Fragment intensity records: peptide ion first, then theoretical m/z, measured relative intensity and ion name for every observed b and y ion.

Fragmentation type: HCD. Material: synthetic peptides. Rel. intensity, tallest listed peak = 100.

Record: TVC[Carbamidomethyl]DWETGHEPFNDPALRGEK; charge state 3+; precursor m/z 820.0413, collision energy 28
147.1128:6 <y1>
201.1234:38 <b2>
361.1540:4 <b3>
385.7296:33 <y7++>
622.3251:14 <y11++>
755.3759:4 <y13++>
770.4519:56 <y7>
783.8866:14 <y14++>
834.4105:25 <y15++>
885.4789:4 <y8>
898.9318:25 <y16++>
991.9714:33 <y17++>
1049.4849:36 <y18++>
1129.5002:100 <y19++>
1215.4735:5 <b10>
1243.6429:17 <y11>

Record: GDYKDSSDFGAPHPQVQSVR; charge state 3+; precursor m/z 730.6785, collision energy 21
175.1190:7 <y1>
336.1190:6 <b3>
407.2325:23 <y7++>
464.2140:7 <b4>
524.2883:61 <y9++>
559.8069:8 <y10++>
572.2331:6 <b11++>
579.2409:20 <b5>
588.3176:16 <y11++>
661.8518:87 <y12++>
666.2729:10 <b6>
689.2889:52 <b13++>
719.3653:24 <y13++>
762.8813:20 <y14++>
806.3973:38 <y15++>
813.4577:44 <y7>
863.9108:100 <y16++>
868.3319:25 <b8>
927.9583:10 <y17++>
1047.5695:9 <y9>
1143.4589:13 <b11>

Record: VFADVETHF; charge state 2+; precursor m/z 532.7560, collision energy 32
166.0863:8 <y1>
247.1441:46 <b2>
303.1452:49 <y2>
316.6556:1 <y5++>
318.1812:4 <b3>
404.1928:27 <y3>
433.2082:6 <b4>
483.2218:2 <y8++>
533.2354:13 <y4>
632.3038:24 <y5>
747.3308:37 <y6>
818.3679:100 <y7>
965.4363:26 <y8>

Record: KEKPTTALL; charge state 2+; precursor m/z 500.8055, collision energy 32
132.1019:42 <y1>
245.1860:48 <y2>
258.1448:9 <b2>
343.1976:3 <b6++>
378.7162:27 <b7++>
386.2398:21 <b3>
435.2582:22 <b8++>
584.3402:13 <b5>
615.3712:9 <y6>
685.3879:10 <b6>
743.4662:10 <y7>
756.4250:100 <b7>
869.5091:42 <b8>
872.5088:9 <y8>

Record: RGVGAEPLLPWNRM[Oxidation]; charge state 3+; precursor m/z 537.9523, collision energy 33
166.0532:6 <y1>
221.1321:1 <b5++>
285.6534:5 <b6++>
311.6419:1 <y4++>
313.1983:1 <b3>
322.1544:1 <y2>
334.1797:23 <b7++>
360.1683:76 <y5++>
370.2197:2 <b4>
390.7218:2 <b8++>
416.7104:5 <y6++>
436.1973:10 <y3>
441.2568:9 <b5>
447.2638:1 <b9++>
521.7787:1 <y8++>
570.2994:82 <b6>
622.2766:19 <y4>
667.3522:6 <b7>
719.3293:100 <y5>
723.9019:1 <b13++>
780.4363:86 <b8>
832.4134:7 <y6>
893.5203:24 <b9>
945.4975:1 <y7>
1042.5503:1 <y8>

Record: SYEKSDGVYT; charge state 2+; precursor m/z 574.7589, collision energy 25
120.0655:31 <y1>
251.1026:10 <b2>
283.1288:56 <y2>
380.1452:3 <b3>
384.1639:1 <b7++>
433.6982:2 <b8++>
508.2402:2 <b4>
515.2298:3 <b9++>
531.2429:1 <y9++>
595.2722:2 <b5>
641.2777:1 <y6>
710.2991:4 <b6>
767.3206:9 <b7>
769.3727:6 <y7>
866.3890:100 <b8>
898.4153:20 <y8>
1029.4524:25 <b9>
1061.4786:1 <y9>

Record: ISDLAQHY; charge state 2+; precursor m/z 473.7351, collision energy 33
182.0812:6 <y1>
201.1234:24 <b2>
316.1503:22 <b3>
319.1401:100 <y2>
447.1987:11 <y3>
518.2358:21 <y4>
631.3198:20 <y5>
746.3468:30 <y6>
833.3788:68 <y7>

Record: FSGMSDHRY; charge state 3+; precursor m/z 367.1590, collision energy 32
182.0812:13 <y1>
238.1242:6 <y3++>
295.6377:5 <y4++>
338.1823:12 <y2>
339.1537:14 <y5++>
404.6740:8 <y6++>
433.1847:5 <y7++>
475.2412:100 <y3>
476.7007:4 <y8++>
590.2681:12 <y4>
677.3002:53 <y5>
808.3406:7 <y6>
865.3621:5 <y7>

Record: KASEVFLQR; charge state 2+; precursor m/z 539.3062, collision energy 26
175.1190:10 <y1>
200.1394:19 <b2>
287.1714:4 <b3>
303.1775:5 <y2>
388.2211:2 <b7++>
416.2140:5 <b4>
416.2616:8 <y3>
475.2587:1 <y8++>
515.2824:11 <b5>
563.3300:34 <y4>
662.3984:28 <y5>
775.4349:4 <b7>
791.4410:14 <y6>
878.4730:100 <y7>
903.4935:5 <b8>
949.5101:98 <y8>

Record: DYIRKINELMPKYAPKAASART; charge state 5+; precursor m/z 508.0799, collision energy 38
120.0655:41 <y1>
276.1666:8 <y2>
279.0975:20 <b2>
347.2037:14 <y3>
352.7061:7 <y7++>
395.2345:10 <b6++>
401.2325:39 <y8++>
434.2358:90 <y4>
436.7511:20 <y9++>
452.2560:8 <b7++>
505.2729:83 <y5>
516.7773:17 <b8++>
518.2827:15 <y10++>
548.2827:11 <b4>
573.3193:14 <b9++>
576.3100:100 <y6>
579.3115:13 <b14+++>
582.3302:8 <y11++>
630.8566:28 <y12++>
676.3777:21 <b5>
696.3768:9 <y13++>
704.4050:21 <y7>
751.4134:7 <b12++>
789.4617:10 <b6>
801.4577:37 <y8>
872.4948:11 <y9>
1145.6313:7 <b9>
1276.6719:10 <b10>

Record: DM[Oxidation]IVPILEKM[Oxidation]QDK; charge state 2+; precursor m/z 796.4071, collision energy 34
147.1128:3 <y1>
262.1397:1 <y2>
263.0696:100 <b2>
376.1537:52 <b3>
390.1983:1 <y3>
454.2313:1 <y7++>
475.2221:4 <b4>
510.7733:1 <y8++>
537.2337:5 <y4>
559.2997:9 <y9++>
572.2748:1 <b5>
608.8339:2 <y10++>
665.3287:4 <y5>
685.3589:1 <b6>
738.8937:1 <y12++>
794.3713:3 <y6>
907.4553:6 <y7>
1020.5394:1 <y8>
1117.5922:22 <y9>
1216.6606:2 <y10>
1329.7446:1 <y11>

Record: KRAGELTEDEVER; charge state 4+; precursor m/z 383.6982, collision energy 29
175.1190:41 <y1>
202.1186:7 <y3++>
271.6559:4 <b5++>
285.2033:2 <b2>
304.1616:100 <y2>
324.1534:1 <y5++>
328.1979:12 <b6++>
377.1877:4 <b10+++>
378.7218:20 <b7++>
403.2299:79 <y3>
413.2619:1 <b4>
443.2431:22 <b8++>
500.7565:58 <b9++>
532.2725:17 <y4>
542.3045:14 <b5>
565.2778:9 <b10++>
647.2995:9 <y5>
655.3886:13 <b6>
756.4363:4 <b7>
885.4789:2 <b8>
1000.5058:3 <b9>

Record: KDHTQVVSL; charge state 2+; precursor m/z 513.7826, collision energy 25
110.0706:1 <imm. H>
132.1019:14 <y1>
219.1339:100 <y2>
244.1292:2 <b2>
305.6508:2 <b5++>
318.2024:10 <y3>
355.1850:28 <b6++>
381.1881:6 <b3>
404.7192:70 <b7++>
417.2708:3 <y4>
448.2352:57 <b8++>
482.2358:2 <b4>
545.3293:2 <y5>
610.2944:7 <b5>
646.3770:1 <y6>
709.3628:27 <b6>
783.4359:1 <y7>
808.4312:57 <b7>
895.4632:7 <b8>